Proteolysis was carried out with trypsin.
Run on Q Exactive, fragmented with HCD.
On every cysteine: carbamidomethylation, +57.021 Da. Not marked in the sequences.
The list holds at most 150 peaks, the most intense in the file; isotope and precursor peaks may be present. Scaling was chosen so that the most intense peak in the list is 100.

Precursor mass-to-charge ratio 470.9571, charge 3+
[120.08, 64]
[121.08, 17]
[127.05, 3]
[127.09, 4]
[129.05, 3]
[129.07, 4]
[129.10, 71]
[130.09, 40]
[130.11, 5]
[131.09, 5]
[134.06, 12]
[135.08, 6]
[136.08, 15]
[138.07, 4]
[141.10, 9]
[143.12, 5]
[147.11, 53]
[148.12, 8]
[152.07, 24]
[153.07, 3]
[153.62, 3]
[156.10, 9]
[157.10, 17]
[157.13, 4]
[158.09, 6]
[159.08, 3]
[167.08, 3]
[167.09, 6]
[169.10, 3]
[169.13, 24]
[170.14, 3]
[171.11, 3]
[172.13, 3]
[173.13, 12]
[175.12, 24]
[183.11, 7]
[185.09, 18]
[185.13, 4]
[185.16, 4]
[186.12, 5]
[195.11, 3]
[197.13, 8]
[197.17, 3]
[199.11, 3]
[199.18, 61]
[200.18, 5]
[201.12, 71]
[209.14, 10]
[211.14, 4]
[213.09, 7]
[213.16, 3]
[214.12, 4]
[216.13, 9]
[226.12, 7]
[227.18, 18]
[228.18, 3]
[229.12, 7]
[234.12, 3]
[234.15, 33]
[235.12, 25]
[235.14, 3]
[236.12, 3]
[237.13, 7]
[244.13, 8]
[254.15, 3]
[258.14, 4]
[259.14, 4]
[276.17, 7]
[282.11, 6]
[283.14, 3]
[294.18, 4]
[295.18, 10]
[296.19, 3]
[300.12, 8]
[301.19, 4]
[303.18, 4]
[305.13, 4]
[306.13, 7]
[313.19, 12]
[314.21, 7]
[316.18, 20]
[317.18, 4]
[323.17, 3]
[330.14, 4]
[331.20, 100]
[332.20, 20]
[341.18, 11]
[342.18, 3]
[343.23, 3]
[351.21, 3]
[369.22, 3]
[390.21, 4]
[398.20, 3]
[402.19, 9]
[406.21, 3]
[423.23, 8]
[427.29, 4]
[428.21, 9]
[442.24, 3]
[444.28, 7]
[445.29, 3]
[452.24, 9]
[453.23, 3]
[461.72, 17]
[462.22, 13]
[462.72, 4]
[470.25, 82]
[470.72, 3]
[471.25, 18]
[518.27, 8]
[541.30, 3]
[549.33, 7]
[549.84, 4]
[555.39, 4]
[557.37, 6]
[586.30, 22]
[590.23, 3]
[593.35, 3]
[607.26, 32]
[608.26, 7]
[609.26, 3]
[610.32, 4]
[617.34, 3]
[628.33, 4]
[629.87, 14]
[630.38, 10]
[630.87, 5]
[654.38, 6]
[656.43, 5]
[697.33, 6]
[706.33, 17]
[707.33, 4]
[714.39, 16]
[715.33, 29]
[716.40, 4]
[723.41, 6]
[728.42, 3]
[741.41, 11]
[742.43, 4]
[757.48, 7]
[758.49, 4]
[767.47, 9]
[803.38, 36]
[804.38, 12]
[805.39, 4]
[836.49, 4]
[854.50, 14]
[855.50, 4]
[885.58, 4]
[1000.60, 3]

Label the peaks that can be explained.
331.20	y3
129.10	y1-H2O
199.18	a2
147.11	y1
130.09	y1-NH3
234.15	y2
332.20	y3+i
227.18	b2
157.10	y3-H2O(2+)
854.50	b8
313.19	y3-H2O
341.18	internal PDK
216.13	y2-H2O
428.21	internal SPDK
148.12	y1+i
300.12	internal SPD
757.48	y7
314.21	b3
549.33	y10(2+)
444.28	y4
654.38	b6
557.37	y5
282.11	internal SPD-H2O
130.11	y1-H2O+i
656.43	y6
200.18	a2+i
131.09	y1-NH3+i
855.50	b8+i
427.29	internal TVLI
758.49	y7+i
549.84	y10(2+)+i
885.58	y8
836.49	b8-H2O
541.30	internal PDKTV
1000.60	y9
369.22	b7-H2O(2+)
228.18	b2+i
445.29	y4+i

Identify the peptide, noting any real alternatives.
ILSPDKTVLIPSK
Match confidence: 99%
Next best: n/a

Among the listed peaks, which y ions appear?
y1, y2, y3, y4, y5, y6, y7, y8, y9 and y10.

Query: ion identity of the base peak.
m/z 331.20 corresponds to y3, i.e. the last 3 residues (PSK), charge 1+.